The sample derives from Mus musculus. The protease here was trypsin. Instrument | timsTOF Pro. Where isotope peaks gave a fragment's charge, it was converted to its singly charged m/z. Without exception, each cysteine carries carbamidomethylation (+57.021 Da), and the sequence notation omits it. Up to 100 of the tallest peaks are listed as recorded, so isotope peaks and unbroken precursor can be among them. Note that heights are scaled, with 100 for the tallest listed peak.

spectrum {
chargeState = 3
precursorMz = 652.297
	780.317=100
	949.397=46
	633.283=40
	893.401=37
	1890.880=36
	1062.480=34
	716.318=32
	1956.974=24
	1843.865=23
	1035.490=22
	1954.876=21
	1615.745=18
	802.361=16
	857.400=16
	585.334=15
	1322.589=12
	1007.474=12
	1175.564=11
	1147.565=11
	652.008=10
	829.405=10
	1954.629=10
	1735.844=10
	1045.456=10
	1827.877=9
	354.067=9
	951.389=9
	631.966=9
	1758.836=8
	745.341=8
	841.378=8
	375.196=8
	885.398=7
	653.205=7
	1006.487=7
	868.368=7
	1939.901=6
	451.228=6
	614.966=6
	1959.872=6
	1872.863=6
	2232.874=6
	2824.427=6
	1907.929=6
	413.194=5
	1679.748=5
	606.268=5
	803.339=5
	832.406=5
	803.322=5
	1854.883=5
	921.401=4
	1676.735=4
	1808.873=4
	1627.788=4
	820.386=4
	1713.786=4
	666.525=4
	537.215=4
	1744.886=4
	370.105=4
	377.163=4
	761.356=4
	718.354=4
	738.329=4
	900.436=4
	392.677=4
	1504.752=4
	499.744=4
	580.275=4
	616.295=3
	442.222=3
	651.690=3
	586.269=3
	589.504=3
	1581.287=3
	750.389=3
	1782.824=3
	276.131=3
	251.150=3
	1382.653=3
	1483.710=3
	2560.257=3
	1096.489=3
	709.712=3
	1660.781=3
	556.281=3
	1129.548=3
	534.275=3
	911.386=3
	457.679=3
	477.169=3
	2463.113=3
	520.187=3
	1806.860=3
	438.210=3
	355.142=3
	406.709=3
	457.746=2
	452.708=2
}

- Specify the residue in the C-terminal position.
  Residue: arginine (R).

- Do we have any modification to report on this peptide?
  Affirmative: oxidation on M8 and oxidation on M11.

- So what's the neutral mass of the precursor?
  Take the m/z, subtract 1.00728, multiply what remains by 3, and you get 1953.869 Da.

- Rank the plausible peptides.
  FQHQGFGM[Oxidation]LLM[Oxidation]EEAER
ID confidence: confident, 99%
Alternatives: nothing close

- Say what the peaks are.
  780.317: y6, 949.397: b8, 633.283: y5, 893.401: y7, 1062.480: b9, 716.318: y6-CH4SO, 1954.876: precursor, 1615.745: y14-CH4SO, 802.361: b7, 1322.589: b11, 1175.564: b10, 1147.565: a10, 829.405: y7-CH4SO, 1045.456: b9-NH3, 745.341: b6, 375.196: y3, 885.398: b8-CH4SO, 1006.487: y8, 413.194: b3, 1679.748: y14, 921.401: a8, 392.677: b7-H2O^2, 276.131: b2

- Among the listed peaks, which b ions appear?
  b2, b3, b6, b7, b8, b9, b10 and b11.

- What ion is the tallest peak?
  Identity of m/z 780.317: y6 - the last 6 residues (MEEAER), charge 1+.